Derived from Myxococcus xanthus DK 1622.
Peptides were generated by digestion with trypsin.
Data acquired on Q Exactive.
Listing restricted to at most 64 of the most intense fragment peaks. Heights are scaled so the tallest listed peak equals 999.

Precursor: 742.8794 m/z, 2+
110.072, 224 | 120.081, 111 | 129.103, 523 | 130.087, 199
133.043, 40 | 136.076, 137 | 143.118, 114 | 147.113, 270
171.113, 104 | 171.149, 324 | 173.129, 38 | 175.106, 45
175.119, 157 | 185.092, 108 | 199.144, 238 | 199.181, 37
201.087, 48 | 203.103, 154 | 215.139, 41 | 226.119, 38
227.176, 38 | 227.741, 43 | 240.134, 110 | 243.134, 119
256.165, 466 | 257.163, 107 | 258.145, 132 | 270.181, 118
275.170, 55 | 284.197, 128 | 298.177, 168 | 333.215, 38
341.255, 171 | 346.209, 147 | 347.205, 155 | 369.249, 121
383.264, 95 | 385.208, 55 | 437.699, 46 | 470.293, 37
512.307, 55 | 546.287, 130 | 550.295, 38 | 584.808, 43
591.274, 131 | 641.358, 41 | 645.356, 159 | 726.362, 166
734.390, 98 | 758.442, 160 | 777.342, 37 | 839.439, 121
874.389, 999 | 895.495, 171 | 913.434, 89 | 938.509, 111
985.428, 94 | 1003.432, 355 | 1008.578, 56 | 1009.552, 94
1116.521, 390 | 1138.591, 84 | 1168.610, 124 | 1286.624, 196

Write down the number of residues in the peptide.
14 residues.

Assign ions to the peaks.
  143.118 int GL-CO
  171.113 int GL
  171.149 a2
  175.119 y1
  199.144 b2
  199.181 int LL-CO
  215.139 int LE-CO
  227.176 int LL
  243.134 int LE
  256.165 b3
  270.181 int VGL
  284.197 int GLL
  341.255 a4
  347.205 y3
  369.249 b4
  383.264 int VGLL
  437.699 y8^2
  591.274 y5
  777.342 y7
  874.389 y8
  985.428 y9-H2O
  1003.432 y9
  1116.521 y10
  1286.624 y12

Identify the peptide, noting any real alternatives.
VVGLLEPADEDTAR
Probability: 90%
Likely interfering peptide: TTLC[+57.0215]LHIVAEAQK/2 at m/z 742.40, with y1 147.113, b2 203.103, y2 275.170, y3 346.209, y5 546.287, y6 645.356, b6 726.362, y7 758.442, b7 839.439, y8 895.495, b8 938.509, y9 1008.578, b9 1009.552, b10 1138.591, y10 1168.610